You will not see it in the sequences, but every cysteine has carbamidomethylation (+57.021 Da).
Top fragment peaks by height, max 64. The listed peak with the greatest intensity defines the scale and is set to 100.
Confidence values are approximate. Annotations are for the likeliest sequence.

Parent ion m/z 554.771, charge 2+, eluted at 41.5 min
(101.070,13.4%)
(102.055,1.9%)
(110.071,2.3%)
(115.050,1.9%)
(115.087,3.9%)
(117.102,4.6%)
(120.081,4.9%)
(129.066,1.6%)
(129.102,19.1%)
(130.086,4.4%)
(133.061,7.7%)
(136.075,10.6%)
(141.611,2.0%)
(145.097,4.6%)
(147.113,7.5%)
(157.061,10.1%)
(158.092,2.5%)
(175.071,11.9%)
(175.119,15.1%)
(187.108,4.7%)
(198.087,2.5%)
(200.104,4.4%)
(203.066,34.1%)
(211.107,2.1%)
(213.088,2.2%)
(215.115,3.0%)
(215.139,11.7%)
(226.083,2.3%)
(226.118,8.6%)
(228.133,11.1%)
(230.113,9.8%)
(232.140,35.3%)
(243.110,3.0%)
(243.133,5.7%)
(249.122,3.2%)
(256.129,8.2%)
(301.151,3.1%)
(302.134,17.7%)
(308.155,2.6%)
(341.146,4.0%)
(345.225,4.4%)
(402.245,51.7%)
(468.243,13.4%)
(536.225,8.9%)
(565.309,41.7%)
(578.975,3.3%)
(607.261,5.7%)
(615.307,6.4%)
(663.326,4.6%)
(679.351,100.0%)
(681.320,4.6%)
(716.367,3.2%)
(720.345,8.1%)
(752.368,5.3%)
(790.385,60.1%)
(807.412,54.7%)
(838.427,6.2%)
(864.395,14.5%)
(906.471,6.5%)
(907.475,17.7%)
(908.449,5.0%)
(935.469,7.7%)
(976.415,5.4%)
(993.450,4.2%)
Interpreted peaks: y1 +R 175.119 | y2 +G 232.140 | y3 +I 345.225 | y4 +G 402.245 | y5 +Y 565.309 | y6 +N 679.351 | y7 +Q 807.412 | y8 +V 906.471 | b2 +SD 203.066 | b3 +V 302.134 | y1-NH3 158.092 | y2-NH3 215.115 | y7-NH3 790.385 | a2 175.071 | int VQ 228.133 | int QN 243.110 | imm Q 101.070 | imm Y 136.075
ID: SDVQNYGIGR (very high, 99%)
Formula: C46H73N15O17
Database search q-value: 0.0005
Observed mass: 1107.527 Da
Stretches of unproven order: S1-D2

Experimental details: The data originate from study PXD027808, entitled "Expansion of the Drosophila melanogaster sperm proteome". Taxonomy: Drosophila melanogaster. The protease used was trypsin. The instrument used was Q Exactive.